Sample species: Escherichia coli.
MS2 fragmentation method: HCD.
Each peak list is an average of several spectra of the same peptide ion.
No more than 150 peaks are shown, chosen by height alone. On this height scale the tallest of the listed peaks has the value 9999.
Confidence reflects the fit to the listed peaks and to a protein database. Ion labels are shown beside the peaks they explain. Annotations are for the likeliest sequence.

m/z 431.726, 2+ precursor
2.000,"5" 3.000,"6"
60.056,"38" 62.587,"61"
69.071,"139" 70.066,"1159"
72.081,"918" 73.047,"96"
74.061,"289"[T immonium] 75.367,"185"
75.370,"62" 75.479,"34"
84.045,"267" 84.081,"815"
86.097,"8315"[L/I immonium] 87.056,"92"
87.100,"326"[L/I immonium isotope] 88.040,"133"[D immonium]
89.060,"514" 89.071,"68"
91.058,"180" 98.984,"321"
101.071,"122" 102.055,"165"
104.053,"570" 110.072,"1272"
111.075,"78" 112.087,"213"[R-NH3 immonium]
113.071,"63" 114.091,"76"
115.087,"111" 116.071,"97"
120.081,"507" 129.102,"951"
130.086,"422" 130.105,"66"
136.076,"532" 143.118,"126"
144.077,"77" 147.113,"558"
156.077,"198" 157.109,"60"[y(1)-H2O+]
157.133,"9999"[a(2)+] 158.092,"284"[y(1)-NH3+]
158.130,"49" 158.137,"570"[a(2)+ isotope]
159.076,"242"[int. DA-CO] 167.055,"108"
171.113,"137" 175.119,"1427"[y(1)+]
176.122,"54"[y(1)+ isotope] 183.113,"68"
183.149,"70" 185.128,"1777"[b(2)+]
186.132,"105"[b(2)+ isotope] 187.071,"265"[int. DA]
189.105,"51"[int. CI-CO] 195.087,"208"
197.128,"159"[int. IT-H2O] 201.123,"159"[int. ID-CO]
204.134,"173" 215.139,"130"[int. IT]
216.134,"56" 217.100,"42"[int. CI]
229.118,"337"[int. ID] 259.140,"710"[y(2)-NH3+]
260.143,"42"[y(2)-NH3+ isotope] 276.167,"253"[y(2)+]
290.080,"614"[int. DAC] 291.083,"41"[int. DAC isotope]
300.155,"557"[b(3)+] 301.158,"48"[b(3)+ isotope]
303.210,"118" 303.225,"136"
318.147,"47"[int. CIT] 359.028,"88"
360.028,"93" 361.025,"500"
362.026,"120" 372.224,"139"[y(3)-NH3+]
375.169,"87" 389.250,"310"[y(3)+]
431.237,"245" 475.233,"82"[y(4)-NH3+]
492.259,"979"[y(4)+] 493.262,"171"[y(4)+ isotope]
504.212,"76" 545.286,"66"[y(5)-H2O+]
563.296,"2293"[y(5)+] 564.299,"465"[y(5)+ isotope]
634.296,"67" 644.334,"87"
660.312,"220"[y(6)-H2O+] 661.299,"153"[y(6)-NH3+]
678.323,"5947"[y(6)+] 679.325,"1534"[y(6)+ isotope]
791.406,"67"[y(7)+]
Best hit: AIDACITR
Posterior probability: 99%
Formula: C35H63N11O12S
Intensity explained: 75%
Bond coverage: 7 of 7
Taxon: Escherichia coli